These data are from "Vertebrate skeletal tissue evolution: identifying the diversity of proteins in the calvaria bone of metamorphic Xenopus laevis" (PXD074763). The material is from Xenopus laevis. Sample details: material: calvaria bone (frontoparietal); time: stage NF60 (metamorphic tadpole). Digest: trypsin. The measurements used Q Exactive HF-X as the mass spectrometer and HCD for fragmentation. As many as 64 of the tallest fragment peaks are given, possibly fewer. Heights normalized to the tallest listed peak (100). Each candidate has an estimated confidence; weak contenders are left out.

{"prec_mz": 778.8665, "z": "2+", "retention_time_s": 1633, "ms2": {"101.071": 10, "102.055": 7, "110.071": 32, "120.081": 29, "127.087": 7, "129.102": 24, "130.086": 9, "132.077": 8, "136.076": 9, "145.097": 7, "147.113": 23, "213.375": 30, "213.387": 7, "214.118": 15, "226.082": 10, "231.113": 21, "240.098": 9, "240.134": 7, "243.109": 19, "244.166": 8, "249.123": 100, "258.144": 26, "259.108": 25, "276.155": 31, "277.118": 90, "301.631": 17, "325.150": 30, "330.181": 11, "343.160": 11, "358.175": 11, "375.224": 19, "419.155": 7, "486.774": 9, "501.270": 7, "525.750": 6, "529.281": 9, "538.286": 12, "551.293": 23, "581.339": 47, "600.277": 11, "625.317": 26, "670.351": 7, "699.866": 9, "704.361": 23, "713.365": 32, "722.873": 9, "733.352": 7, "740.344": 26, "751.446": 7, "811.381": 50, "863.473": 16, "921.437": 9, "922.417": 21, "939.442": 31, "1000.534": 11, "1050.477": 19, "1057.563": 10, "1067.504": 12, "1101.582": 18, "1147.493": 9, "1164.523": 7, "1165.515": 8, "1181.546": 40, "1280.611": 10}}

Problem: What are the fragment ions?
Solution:
mz,ion
147.113,y1
276.155,y2
375.224,y3
538.286,y4
625.317,y5
740.344,y6
811.381,y7
939.442,y8
1067.504,y9
1181.546,y10
1280.611,y11
277.118,b2
129.102,y1-H2O
130.086,y1-NH3
258.144,y2-H2O
921.437,y8-H2O
922.417,y8-NH3
1050.477,y9-NH3
1164.523,y10-NH3
259.108,b2-H2O
358.175,b3-H2O
600.277,b5-H2O
102.055,a1
249.123,a2
214.118,internal VN
243.109,internal NQ
101.071,imm(Q)
120.081,imm(F)
136.076,imm(Y)

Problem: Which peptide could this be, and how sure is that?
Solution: EFVNQQADSYVEK
P(correct): 99%